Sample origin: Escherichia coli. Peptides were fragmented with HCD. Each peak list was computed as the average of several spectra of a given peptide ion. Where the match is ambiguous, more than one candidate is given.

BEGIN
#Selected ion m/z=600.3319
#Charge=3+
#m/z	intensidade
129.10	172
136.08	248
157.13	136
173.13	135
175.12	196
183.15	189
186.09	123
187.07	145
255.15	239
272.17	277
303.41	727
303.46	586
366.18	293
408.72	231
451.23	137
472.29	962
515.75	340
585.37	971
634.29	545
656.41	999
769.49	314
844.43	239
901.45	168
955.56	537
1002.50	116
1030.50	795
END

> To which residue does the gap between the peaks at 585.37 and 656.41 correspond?
The observed gap, 71.04, agrees with the residue mass of alanine (A), 71.04.

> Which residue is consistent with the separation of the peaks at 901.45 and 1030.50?
It works out to 129.05, which fits glutamate (E) (residue mass 129.04).

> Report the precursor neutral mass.
Taking the proton mass 1.00728 off the m/z and then multiplying by 3 gives 1797.974 Da.

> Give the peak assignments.
136.08: Imm-Y
175.12: y1
187.07: GE internal
255.15: y2-17
272.17: y2
366.18: b6^2+
451.23: b8^2+
472.29: y4
515.75: b9^2+
585.37: y5
634.29: b5
656.41: y6
769.49: y7
844.43: b7
901.45: b8
955.56: y9
1002.50: a9
1030.50: b9

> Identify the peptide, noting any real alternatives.
AYRDQPLGELALSIPR - very strong, 99%

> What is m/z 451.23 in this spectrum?
For m/z 451.23, the assignment is b8^2+: the first 8 residues (AYRDQPLG), charge 2+.

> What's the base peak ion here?
The m/z 656.41 peak is y6, meaning the last 6 residues (ALSIPR), charge 1+.

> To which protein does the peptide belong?
Iron-sulfur cluster repair protein YtfE (ytfE, P69506), residues 2 to 17.